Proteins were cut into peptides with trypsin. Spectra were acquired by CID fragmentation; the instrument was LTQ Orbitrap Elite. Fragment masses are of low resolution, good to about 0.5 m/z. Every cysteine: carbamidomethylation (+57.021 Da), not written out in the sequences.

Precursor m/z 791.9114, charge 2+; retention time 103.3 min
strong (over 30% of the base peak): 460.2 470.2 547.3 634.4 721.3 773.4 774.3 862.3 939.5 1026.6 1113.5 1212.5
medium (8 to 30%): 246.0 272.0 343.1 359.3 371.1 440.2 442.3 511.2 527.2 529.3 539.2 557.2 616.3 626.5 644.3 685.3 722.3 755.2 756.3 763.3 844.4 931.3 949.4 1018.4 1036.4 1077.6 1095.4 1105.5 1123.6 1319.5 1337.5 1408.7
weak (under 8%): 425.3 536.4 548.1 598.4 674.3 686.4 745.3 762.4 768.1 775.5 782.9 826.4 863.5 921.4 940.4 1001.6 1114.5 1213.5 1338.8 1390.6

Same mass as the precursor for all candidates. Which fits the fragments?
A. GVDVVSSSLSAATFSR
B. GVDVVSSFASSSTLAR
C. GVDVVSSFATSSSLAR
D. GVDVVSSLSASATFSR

Result: B, GVDVVSSFASSSTLAR.

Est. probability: 0.99
Matched peaks: y2 at 246.0, b3 at 272.0, a4 at 343.1, y3 at 359.3, b4 at 371.1, a5 or y4-H2O at 442.3, y4 at 460.2, b5 at 470.2, a6 or y5-H2O at 529.3, b6-H2O at 539.2, y5 at 547.3, y5 M+1 at 548.1, b6 at 557.2, a7 or y6-H2O at 616.3, y6 at 634.4, b7 at 644.3, y7 at 721.3, y7 M+1 at 722.3, y15++ or a8 at 763.3, b8-H2O at 773.4, precursor-H2O++ at 782.9, b9-H2O at 844.4, b9 at 862.3, b9 M+1 at 863.5, y9 at 939.5, y9 M+1 at 940.4, b10 at 949.4, b11-H2O at 1018.4, y10 at 1026.6, b11 at 1036.4, y11-H2O or a12 at 1095.4, b12-H2O at 1105.5, y11 at 1113.5, y11 M+1 at 1114.5, y12 at 1212.5, y12 M+1 at 1213.5, b14-H2O at 1319.5, b14 at 1337.5, b15-H2O at 1390.6, b15 at 1408.7